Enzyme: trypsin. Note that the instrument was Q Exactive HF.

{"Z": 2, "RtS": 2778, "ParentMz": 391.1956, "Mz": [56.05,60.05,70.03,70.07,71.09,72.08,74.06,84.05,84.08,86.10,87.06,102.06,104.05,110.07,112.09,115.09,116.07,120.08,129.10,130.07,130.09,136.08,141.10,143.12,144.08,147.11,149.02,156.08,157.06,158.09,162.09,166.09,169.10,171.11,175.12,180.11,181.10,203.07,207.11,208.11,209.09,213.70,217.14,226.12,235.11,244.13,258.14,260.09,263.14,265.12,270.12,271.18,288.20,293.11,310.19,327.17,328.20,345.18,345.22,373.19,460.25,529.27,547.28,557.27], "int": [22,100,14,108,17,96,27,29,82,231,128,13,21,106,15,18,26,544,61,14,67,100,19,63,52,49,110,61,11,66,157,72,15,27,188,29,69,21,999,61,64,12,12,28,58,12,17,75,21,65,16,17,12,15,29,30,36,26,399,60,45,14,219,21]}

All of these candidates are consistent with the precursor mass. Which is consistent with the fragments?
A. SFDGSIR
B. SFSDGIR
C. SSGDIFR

Option B.

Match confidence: very high
Peak identities:
207.11 → a2
120.08 → imm(F)
345.22 → y3
86.10 → imm(L/I)
547.28 → y5
175.12 → y1
60.05 → a1
260.09 → internal SDG
158.09 → y1-NH3
143.12 → internal GI-CO
235.11 → b2
460.25 → y4
328.20 → y3-NH3
171.11 → internal GI
203.07 → internal SD
271.18 → y2-NH3
112.09 → imm(R-NH3)
529.27 → y5-H2O
288.20 → y2